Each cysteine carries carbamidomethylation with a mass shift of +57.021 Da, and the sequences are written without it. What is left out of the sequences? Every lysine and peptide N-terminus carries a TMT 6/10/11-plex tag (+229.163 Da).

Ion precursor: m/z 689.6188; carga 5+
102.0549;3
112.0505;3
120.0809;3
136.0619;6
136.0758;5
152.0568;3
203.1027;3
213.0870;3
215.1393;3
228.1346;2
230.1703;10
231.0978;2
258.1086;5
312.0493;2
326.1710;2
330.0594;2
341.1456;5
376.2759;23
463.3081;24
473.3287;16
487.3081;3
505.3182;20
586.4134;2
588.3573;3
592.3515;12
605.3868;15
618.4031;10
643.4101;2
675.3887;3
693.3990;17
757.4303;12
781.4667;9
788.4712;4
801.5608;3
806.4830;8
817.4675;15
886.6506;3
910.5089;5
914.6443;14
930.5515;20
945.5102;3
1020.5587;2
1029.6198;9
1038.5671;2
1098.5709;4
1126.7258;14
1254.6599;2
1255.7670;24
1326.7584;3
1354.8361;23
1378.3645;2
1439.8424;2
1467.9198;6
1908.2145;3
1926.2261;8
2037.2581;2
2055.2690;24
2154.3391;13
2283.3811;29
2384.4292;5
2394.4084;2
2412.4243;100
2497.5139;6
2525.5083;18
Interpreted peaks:
- b15, 2412.42
- b14, 2283.38
- y2, 463.31
- b12, 2055.27
- b7, 1255.77
- b8, 1354.84
- y1, 376.28
- b16, 2525.51
- y4, 693.40
- b4, 914.64
- b6, 1126.73
- b13, 2154.34
- y3, 592.35
- cleaved tag, 230.17
- b11, 1926.23
- y5, 806.48
- b9, 1467.92
- a16, 2497.51
- a15, 2384.43
- y5-H2O, 788.47
- internal PD, 213.09
- internal KE, 487.31
- imm E, 102.05
- a4, 886.65
- internal TKE, 588.36
- b11-H2O, 1908.21
- internal TL, 215.14
- internal TE-CO, 203.10
- y4-H2O, 675.39
- b3, 801.56
- internal TE, 231.10
- b15-H2O, 2394.41
- internal LPD, 326.17
- b12-H2O, 2037.26
Candidate sequences: {"LKTLPDEVLTKEVEELILTESK": "99%"}
PTMs: only the fixed ones
Elemental formula: C145[13C]16H275N29[15N]4O47
Monoisotopic mass: 3443.0561 Da
Explained intensity: 69%
Bonds covered: 17 of 21
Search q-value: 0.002
Source protein: Apoptosis inhibitor 5 (API5, Q9BZZ5)
Precursor neutral mass: 3443.058 Da
Residues the ladder does not order: L1-T3, P5-D6, T10-K11

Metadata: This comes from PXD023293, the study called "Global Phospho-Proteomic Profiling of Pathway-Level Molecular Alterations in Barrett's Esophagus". Organism: Homo sapiens. Sample details: material: esophageal biopsy; multiplexed: Barrett's esophagus, paired adjacent normal and non-Barrett's control biopsies. The peptides result from digestion with trypsin. Source instrument: Q Exactive HF-X. Fragment m/z values are singly charged equivalents where a charge could be assigned, and as recorded otherwise.